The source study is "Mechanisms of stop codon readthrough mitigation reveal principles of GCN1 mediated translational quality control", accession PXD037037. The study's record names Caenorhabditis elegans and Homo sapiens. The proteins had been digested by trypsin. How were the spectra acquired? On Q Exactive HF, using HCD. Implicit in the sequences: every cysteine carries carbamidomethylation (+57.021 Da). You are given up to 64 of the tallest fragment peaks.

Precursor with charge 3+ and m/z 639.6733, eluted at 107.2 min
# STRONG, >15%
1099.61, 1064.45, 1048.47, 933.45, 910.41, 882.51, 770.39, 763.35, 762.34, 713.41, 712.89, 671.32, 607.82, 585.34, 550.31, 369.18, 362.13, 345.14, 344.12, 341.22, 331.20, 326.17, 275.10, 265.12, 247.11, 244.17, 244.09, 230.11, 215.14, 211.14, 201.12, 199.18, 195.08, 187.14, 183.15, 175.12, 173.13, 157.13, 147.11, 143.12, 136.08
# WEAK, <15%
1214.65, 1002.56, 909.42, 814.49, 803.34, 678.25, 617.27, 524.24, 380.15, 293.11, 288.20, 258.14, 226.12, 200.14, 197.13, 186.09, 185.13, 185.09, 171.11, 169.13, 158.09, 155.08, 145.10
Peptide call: EYSIPLDPSTTKPELAR (99%)
Chemical formula: C85H137N21O29
Calculated mass: 1915.9891 Da
Error: +4.7 ppm
Cleavages seen: 8 of 16
Annotated peaks:
ion	m/z
y10 2+	550.31
immonium Y	136.08
y10	1099.61
y1	175.12
internal PLD	326.17
y13 2+	712.89
a2	265.12
y5	585.34
b3-H2O	362.13
y11 2+	607.82
b2-H2O	275.10
internal TTK	331.20
b2	293.11
b3	380.15
y1-NH3	158.09
y9	1002.56
Probable second peptide in the scan: TQDYVFSFDR [z=2] - b2 230.11, b3 345.14, y5 671.32, y6 770.39, y7 933.45, y8 1048.47